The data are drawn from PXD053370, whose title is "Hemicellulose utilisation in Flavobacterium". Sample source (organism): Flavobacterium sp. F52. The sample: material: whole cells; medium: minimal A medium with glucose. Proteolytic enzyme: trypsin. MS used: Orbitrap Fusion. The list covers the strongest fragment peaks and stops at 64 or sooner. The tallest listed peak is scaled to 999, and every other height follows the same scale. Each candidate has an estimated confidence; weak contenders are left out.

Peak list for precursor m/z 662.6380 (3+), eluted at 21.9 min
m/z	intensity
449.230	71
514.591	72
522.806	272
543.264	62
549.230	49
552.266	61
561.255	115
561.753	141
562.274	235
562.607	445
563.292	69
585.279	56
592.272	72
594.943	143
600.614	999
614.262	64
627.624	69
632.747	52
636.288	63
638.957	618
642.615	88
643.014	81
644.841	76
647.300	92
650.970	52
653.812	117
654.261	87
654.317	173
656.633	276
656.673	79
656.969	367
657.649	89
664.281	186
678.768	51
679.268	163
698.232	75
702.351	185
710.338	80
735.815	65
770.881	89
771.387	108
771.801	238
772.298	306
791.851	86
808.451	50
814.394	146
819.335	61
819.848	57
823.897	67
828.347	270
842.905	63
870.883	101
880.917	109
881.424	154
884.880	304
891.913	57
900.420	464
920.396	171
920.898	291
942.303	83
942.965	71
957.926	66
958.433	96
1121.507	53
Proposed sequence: ADN(deam)GSHDEDISREDILAK (confidence 99%)
Theoretical neutral mass: 1984.8974 Da
Share of listed intensity explained: 66%
Bond coverage: 12 of 17
Observed mass: 1984.892 Da
Peak identities:
  522.81 y9^2
  644.84 y11^2
  702.35 y12^2
  770.88 y13^2
  814.39 y14^2
  842.91 y15^2
  562.27 y15^3
  900.42 y16^2
  600.61 y16^3
  957.93 y17^2
  638.96 y17^3
  698.23 b7
  942.30 b9
  771.80 b14^2
  828.35 b15^2
  884.88 b16^2
  920.40 b17^2
  891.91 y16-NH3^2
  819.34 b15-H2O^2
  656.63 prec-H2O^3
  656.97 prec-NH3^3
  562.61 y15^3 13C
  771.39 y13^2 13C
  772.30 b14^2 13C
  920.90 b17^2 13C
  958.43 y17^2 13C